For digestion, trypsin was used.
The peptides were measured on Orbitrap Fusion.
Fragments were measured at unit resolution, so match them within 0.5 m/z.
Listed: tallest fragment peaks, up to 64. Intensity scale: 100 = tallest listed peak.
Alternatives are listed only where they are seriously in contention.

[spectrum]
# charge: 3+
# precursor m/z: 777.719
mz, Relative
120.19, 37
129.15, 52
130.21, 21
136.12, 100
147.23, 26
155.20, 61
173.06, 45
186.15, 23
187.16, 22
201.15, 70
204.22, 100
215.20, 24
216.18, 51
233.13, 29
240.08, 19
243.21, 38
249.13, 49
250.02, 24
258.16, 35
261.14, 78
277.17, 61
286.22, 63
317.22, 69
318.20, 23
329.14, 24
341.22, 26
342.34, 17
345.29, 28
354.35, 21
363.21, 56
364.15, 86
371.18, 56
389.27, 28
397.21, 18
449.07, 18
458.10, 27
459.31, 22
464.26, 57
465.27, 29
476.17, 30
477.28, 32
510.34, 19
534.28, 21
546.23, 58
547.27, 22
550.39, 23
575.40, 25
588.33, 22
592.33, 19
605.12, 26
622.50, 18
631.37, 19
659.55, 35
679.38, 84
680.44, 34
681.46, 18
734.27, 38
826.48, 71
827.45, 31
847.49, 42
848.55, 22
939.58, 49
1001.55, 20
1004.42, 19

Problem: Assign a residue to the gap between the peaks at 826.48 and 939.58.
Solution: Here the gap is 113.10, a match for leucine or isoleucine (L/I) with its residue mass of 113.08.

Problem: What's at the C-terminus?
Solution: It is lysine (K).

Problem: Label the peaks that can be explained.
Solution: 147.23 y1 +K; 204.22 y2 +G; 317.22 y3 +L; 464.26 y4 +F; 592.33 y5 +Q; 679.38 y6 +S; 826.48 y7 +F; 939.58 y8 +L; 201.15 b2 +AE; 364.15 b3 +Y; 477.28 b4 +L; 734.27 b6 +EQ; 847.49 b7 +L; 1001.55 b9 +PG; 129.15 y1-H2O; 186.15 y2-H2O; 588.33 b5-H2O; 173.06 a2; 120.19 imm. F; 136.12 imm. Y; 680.44 y6 iso1; 827.45 y7 iso1; 848.55 b7 iso1

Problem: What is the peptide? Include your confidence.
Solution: AEYLEQLPGMMELFSQFLGK
Confidence: 99%
Other contenders: nothing close